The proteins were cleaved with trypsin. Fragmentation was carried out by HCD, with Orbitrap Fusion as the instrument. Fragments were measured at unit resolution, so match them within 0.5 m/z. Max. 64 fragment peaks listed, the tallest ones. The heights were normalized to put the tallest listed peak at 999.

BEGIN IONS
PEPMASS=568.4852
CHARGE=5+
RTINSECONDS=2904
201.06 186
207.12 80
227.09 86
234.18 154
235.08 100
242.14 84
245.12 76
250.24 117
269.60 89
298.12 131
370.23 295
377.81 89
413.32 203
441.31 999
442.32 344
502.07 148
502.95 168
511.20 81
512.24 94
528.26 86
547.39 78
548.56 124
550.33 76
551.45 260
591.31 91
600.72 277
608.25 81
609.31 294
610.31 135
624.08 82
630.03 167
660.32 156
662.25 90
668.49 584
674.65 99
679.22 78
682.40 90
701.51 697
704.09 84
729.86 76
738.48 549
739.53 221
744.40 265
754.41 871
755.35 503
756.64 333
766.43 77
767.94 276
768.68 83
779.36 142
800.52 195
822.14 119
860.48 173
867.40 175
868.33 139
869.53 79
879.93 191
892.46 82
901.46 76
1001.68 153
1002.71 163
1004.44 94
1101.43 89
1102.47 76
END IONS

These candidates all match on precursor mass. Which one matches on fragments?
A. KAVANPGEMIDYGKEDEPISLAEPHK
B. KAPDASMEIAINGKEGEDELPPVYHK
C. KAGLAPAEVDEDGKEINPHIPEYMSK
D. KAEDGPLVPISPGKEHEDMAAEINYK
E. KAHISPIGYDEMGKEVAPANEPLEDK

C - KAGLAPAEVDEDGKEINPHIPEYMSK. Matched b and y ions by option: 5 for A, 7 for B, 24 for C, 7 for D and 9 for E.

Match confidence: 0.99
Fragment ions:
441.31 → b5
754.41 → y6
738.48 → b8
755.35 → y6 M+1
442.32 → b5 M+1
370.23 → b4
609.31 → b7
551.45 → y9++
739.53 → b8 M+1
413.32 → a5
867.40 → y7
860.48 → b17-H2O++
502.95 → y8++
234.18 → y2
1001.68 → y17++
610.31 → b7 M+1
548.56 → y14+++
822.14 → y14++
1004.44 → y8
682.40 → b14-H2O++
377.81 → y6++
1101.43 → y9
269.60 → b6++
528.26 → y4
608.25 → y10++
511.20 → y4-NH3
1102.47 → y9 M+1